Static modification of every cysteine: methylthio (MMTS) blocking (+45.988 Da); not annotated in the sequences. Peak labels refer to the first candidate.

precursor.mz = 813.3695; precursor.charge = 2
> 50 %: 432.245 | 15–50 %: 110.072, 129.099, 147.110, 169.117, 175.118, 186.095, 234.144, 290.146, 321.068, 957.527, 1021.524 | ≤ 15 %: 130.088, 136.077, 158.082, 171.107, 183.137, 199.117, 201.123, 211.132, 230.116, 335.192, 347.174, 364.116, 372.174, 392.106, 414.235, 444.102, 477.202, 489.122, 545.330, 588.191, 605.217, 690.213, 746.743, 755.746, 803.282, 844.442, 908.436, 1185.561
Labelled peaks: y1 +K = 147.110; y2 +S = 234.144; y3 +T = 335.192; y4 +P = 432.245; y5 +I = 545.330; y8 +TM(+15.99)D = 908.436; y9 +L = 1021.524; b3 +CGN = 321.068; b4 +A = 392.106; b6 +NV = 605.217; y1-17 = 130.088; y4-18 = 414.235; y8-64 = 844.442; y9-64 = 957.527; b5-17 = 489.122; b6-17 = 588.191; int. TM(+15.99)D = 364.116; int. LTM(+15.99)D = 477.202
Putative peptide: CGNANVLTM(+15.99)DIPTSK
ID confidence: high
Mods: oxidation on M9 | Formula: C65H112N18O24S3 | Precursor mass error: -0.9 ppm | Share of listed intensity explained: 49% | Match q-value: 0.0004

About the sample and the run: Sample organism: Campylobacter jejuni subsp. jejuni 81116. Conditions of this sample: strain: 81116; genome: CP000814; material: cells; extract: periplasmic proteins (osmotic shock, TCA precipitation); medium: BHI with 5% fetal bovine serum; time: 16-18 h; setting: microaerobic, 37 °C. The protease here was trypsin. Run on Q Exactive.